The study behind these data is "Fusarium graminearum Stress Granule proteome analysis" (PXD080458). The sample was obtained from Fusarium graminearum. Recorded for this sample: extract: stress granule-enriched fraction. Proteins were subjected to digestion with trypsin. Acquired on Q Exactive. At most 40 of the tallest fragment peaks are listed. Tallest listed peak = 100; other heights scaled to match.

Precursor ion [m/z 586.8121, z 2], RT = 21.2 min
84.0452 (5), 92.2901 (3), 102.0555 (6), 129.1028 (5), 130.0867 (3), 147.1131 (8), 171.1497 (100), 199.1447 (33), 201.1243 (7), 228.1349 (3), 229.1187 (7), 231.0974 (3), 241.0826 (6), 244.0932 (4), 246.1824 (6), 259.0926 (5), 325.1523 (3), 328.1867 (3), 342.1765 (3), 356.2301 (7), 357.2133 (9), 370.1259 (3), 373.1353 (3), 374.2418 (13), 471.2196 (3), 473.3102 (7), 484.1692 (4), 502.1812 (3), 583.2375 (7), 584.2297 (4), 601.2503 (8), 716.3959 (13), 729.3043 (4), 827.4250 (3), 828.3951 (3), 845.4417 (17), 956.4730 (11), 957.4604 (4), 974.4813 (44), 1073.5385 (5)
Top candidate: VVEEENVQVK
Confidence in the match: confident
Modified residues: none
Matched intensity: 89%
Neutral mass: 1171.610 Da
Order not shown by the fragments: E5-N6
Fragment annotation:
147.11: y1
246.18: y2
374.24: y3
473.31: y4
716.40: y6
845.44: y7
974.48: y8
199.14: b2
328.19: b3
129.10: y1-H2O
130.09: y1-NH3
356.23: y3-H2O
357.21: y3-NH3
827.43: y7-H2O
956.47: y8-H2O
957.46: y8-NH3
171.15: a2
201.12: int VE-CO
228.13: int VQ
229.12: int VE
231.10: int EE-CO
241.08: int EE-H2O
244.09: int EN
259.09: int EE
342.18: int NVQ
373.14: int EEN
471.22: int ENVQ
502.18: int EEEN
84.05: immonium E-H2O
102.06: immonium E